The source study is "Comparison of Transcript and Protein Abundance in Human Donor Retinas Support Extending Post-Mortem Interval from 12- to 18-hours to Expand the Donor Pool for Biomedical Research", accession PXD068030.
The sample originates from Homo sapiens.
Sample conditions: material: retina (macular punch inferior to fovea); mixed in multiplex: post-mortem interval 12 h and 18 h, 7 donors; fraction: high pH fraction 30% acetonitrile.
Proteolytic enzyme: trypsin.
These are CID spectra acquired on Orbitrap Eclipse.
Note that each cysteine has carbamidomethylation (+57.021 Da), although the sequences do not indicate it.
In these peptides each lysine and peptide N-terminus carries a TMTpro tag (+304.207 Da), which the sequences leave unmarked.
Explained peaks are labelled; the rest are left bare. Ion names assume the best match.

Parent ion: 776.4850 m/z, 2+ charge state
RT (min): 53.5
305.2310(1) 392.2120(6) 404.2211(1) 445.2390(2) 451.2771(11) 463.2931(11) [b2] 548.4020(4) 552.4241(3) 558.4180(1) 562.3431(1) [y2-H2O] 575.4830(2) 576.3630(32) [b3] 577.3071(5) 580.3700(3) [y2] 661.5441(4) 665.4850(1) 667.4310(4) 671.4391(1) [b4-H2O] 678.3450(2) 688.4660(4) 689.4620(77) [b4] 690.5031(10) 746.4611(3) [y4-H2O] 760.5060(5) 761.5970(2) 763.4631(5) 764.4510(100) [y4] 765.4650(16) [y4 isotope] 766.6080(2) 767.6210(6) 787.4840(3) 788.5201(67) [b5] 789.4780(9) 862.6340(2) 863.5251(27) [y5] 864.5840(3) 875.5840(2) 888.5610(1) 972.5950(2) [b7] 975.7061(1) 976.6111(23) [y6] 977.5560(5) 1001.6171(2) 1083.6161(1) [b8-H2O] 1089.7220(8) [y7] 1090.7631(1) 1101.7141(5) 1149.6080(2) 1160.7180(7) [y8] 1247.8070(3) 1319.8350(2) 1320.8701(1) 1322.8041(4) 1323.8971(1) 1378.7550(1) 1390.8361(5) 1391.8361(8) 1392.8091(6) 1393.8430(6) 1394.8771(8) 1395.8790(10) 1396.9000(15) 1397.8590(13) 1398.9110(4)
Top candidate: SAILVPSEK, 0.99
Modified residues: only the fixed ones; Elemental formula: C58[13C]14H124N12[15N]4O20; Error: +1.6 ppm; Cleavages seen: 6 of 8; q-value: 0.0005; From protein: Microtubule-associated protein 2 (MAP2, P11137); Species: Homo sapiens; Precursor neutral mass: 1550.955 Da; Residues the ladder does not order: P6-S7, E8-K9